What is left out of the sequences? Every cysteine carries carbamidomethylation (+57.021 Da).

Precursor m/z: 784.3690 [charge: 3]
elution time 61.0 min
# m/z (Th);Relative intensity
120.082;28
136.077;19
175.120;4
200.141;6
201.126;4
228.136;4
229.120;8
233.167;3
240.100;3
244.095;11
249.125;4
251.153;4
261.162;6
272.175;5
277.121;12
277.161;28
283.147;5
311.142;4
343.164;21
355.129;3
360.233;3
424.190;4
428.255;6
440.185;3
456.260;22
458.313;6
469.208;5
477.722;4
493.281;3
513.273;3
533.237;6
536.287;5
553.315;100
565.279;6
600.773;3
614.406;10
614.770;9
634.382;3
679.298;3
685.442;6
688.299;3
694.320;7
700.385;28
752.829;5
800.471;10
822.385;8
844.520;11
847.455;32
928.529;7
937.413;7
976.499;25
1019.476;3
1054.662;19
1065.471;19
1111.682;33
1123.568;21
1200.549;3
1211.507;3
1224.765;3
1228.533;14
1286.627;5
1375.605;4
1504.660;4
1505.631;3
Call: LHGQEEQDQYFEFFPPSPR
How sure: 99%
Elemental formula: C108H147N27O33
Calculated mass: 2350.0655 Da
Error: +8.4 ppm
Protein: Beta-1,4-glucuronyltransferase 1 (B4GAT1, O43505)
Species: Homo sapiens
What each peak is:
* 120.082 = immonium F
* 136.077 = immonium Y
* 175.120 = y1
* 244.095 = internal QD
* 249.125 = internal FE-CO
* 251.153 = b2
* 272.175 = y2
* 277.121 = internal FE
* 277.161 = y5++
* 283.147 = b5++
* 311.142 = internal YF
* 424.190 = internal FEF
* 440.185 = internal YFE
* 456.260 = y4
* 469.208 = b8++
* 533.237 = b9++
* 536.287 = y5-NH3
* 553.315 = y5
* 565.279 = b5
* 614.770 = b10++
* 679.298 = b11-H2O++
* 694.320 = b6
* 700.385 = y6
* 752.829 = b12++
* 822.385 = b7
* 847.455 = y7
* 937.413 = b8
* 976.499 = y8
* 1065.471 = b9
* 1123.568 = y9
* 1211.507 = b10-NH3
* 1228.533 = b10
* 1286.627 = y10
* 1375.605 = b11
* 1504.660 = b12

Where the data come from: Sample organism: Homo sapiens. The technique used to fragment the peptides was HCD.